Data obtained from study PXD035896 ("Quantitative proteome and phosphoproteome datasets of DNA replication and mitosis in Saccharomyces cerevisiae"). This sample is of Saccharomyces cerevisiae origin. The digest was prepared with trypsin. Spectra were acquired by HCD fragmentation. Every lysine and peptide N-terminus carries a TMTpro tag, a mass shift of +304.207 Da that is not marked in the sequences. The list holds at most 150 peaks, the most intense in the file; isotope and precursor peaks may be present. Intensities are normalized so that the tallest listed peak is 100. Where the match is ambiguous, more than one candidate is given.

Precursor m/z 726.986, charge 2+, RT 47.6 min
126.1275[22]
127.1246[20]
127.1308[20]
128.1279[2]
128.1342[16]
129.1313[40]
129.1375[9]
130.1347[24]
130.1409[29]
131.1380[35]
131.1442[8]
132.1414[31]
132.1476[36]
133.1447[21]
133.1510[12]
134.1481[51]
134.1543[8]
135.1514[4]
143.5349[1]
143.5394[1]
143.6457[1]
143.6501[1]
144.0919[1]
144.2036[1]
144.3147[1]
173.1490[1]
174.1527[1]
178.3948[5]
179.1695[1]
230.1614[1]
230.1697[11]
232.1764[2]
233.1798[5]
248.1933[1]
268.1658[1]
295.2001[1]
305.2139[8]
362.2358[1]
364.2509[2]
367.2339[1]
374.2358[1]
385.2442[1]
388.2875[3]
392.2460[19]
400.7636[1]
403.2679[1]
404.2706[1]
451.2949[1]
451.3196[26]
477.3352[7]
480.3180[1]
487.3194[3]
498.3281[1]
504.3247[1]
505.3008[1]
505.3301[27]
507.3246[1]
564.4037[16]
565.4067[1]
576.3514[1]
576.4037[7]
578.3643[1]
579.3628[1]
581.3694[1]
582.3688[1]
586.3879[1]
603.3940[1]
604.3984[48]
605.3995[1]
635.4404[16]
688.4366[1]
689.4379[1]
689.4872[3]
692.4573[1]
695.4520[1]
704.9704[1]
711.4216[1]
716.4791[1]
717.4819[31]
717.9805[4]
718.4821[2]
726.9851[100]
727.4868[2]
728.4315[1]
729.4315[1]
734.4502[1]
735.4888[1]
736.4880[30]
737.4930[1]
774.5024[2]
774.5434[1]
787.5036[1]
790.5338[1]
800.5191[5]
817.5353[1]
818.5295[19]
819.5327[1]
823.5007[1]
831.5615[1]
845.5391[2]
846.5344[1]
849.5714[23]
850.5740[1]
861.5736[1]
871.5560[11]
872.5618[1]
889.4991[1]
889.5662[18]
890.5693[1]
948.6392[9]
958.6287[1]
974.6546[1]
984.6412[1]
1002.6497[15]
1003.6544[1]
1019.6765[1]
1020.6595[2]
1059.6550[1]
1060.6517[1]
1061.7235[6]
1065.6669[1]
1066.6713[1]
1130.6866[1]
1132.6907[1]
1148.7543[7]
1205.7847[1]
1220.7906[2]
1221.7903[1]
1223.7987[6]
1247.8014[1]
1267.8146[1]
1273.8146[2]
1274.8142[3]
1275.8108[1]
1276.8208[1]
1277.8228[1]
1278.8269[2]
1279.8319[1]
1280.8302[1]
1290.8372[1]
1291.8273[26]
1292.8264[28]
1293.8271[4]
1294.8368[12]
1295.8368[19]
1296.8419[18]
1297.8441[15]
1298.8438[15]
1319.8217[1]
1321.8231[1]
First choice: SLVITALK (almost certain, 99%)
Formula: C55[13C]14H123N11[15N]4O17
Calculated monoisotopic mass: 1451.9572 Da
Cleavages seen: 7 of 7
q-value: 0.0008
Termini: one end was not made by the enzyme
Residues the ladder does not order: none
Peak identities: 451.3196 = y1 | 564.4037 = y2 | 635.4404 = y3 | 736.4880 = y4 | 849.5714 = y5 | 948.6392 = y6 | 1061.7235 = y7 | 392.2460 = b1 | 505.3301 = b2 | 604.3984 = b3 | 717.4819 = b4 | 818.5295 = b5 | 889.5662 = b6 | 1002.6497 = b7 | 718.4821 = y4-H2O | 831.5615 = y5-H2O | 487.3194 = b2-H2O | 586.3879 = b3-H2O | 800.5191 = b5-H2O | 871.5560 = b6-H2O | 984.6412 = b7-H2O | 364.2509 = a1 | 477.3352 = a2 | 576.4037 = a3 | 689.4872 = a4 | 790.5338 = a5 | 861.5736 = a6 | 974.6546 = a7 | 726.9851 = p++ | 385.2442 = internal-VITA | 305.2139 = tag ion | 126.1275 = reporter | 127.1246 = reporter | 127.1308 = reporter | 128.1279 = reporter | 128.1342 = reporter | 129.1313 = reporter | 129.1375 = reporter | 130.1347 = reporter | 130.1409 = reporter | 131.1380 = reporter | 131.1442 = reporter | 132.1414 = reporter | 132.1476 = reporter | 133.1447 = reporter | 133.1510 = reporter | 134.1481 = reporter | 134.1543 = reporter | 135.1514 = reporter | 565.4067 = y2 M+1 | 605.3995 = b3 M+1 | 727.4868 = p++ M+1 | 737.4930 = y4 M+1 | 819.5327 = b5 M+1 | 850.5740 = y5 M+1 | 872.5618 = b6-H2O M+1 | 890.5693 = b6 M+1 | 1003.6544 = b7 M+1